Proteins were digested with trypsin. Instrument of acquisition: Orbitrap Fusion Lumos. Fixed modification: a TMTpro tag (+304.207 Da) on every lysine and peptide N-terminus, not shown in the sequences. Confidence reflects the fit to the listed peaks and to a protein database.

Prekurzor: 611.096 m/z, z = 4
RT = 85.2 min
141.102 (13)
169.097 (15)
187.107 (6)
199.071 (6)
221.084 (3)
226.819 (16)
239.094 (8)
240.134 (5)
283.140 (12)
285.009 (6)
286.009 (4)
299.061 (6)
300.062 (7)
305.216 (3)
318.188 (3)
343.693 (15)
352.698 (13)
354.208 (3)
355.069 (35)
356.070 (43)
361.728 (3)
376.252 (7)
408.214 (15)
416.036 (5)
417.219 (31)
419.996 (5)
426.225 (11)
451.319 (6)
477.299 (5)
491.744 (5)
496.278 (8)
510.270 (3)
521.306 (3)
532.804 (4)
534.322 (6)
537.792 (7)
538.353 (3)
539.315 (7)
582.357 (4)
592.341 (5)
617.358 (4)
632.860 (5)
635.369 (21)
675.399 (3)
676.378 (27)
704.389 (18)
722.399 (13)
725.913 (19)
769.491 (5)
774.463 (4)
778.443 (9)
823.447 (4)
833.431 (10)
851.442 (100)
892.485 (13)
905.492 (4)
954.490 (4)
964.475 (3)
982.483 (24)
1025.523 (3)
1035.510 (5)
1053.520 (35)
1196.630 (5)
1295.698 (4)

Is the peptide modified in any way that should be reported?
No, there is none to report.

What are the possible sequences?
FSAPANVVSSILNDDRK [99%]

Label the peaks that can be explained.
305.216 (whole tag) | 361.728 (y3^2) | 451.319 (y1) | 521.306 (b2-H2O) | 532.804 (y6^2) | 539.315 (b2) | 582.357 (a3) | 592.341 (b3-H2O) | 632.860 (y8^2) | 676.378 (y9^2) | 725.913 (y10^2) | 778.443 (b5) | 892.485 (b6)